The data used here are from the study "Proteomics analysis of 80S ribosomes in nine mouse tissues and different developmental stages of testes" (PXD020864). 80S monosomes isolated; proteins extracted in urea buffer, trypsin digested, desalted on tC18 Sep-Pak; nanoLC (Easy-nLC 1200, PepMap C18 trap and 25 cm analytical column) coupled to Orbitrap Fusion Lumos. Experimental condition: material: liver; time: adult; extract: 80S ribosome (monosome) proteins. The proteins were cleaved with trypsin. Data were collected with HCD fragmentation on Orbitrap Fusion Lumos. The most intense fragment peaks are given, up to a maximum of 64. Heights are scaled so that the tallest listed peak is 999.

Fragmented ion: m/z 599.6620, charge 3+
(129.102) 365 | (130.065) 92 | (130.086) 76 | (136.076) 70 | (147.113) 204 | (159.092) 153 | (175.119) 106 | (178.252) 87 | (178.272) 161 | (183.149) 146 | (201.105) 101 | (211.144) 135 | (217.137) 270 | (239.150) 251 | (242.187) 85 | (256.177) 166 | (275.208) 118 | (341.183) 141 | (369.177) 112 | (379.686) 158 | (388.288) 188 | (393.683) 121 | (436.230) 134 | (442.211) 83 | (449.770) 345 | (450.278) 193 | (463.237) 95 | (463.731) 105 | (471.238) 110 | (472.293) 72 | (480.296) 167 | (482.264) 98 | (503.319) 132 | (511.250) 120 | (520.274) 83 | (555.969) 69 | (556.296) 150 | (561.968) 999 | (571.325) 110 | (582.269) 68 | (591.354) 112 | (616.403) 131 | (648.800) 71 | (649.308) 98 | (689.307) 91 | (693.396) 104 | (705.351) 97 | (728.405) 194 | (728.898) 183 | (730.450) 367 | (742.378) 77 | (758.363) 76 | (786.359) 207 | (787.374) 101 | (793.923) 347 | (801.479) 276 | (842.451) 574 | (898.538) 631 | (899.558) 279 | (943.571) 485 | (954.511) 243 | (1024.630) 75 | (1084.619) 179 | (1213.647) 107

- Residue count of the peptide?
  Its length is 15 residues.

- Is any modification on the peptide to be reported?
  No, there is none to report.

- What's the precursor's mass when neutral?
  1795.964 Da, i.e. (m/z − 1.00728) × 3.

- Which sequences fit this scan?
  LPMNKEWPANLDLKK, 99%

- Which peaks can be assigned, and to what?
  - y1, 147.11
- y2, 275.21
- y3, 388.29
- y4, 503.32
- y5, 616.40
- y6, 730.45
- y7, 801.48
- y8, 898.54
- y8^2, 449.77
- y9, 1084.62
- y10, 1213.65
- y12^2, 728.41
- y13^2, 793.92
- y14^2, 842.45
- y14^3, 561.97
- b2, 211.14
- b12^2, 705.35
- y1-18, 129.10
- y1-17, 130.09
- a2, 183.15
- int(PMNK), 471.24
- int(PANLD), 511.25
- int(PMNKEW), 786.36
- imm W, 159.09